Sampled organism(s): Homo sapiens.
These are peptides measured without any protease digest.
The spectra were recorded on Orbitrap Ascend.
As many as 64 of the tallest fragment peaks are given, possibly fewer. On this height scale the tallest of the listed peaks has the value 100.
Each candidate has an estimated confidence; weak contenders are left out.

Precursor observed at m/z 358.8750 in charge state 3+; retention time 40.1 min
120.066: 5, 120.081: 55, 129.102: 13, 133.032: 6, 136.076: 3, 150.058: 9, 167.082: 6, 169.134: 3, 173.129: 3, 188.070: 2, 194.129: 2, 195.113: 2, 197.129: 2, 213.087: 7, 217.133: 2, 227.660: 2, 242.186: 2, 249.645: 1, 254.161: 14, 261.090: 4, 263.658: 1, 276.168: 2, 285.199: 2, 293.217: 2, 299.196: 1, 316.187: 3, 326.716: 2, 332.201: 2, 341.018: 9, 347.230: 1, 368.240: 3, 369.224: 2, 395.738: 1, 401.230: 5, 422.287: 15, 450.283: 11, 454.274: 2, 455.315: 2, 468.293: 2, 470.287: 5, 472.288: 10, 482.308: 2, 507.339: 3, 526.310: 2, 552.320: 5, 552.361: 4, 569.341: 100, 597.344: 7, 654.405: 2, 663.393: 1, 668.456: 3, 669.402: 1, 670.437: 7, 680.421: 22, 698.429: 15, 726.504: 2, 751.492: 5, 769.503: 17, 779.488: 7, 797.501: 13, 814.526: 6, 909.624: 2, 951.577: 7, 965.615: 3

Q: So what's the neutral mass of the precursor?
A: 1073.603 Da; that is (m/z − 1.00728) times 3.

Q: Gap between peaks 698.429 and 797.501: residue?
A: The gap is 99.072, which matches valine (V), residue mass 99.068.

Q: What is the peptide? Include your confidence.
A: KARQLTVQM
Confidence: firm

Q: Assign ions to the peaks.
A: 150.058 y1; 261.090 y2-NH3; 299.196 b5++; 454.274 b8-H2O++; 670.437 a6; 680.421 b6-H2O; 698.429 b6; 769.503 a7; 779.488 b7-H2O; 797.501 b7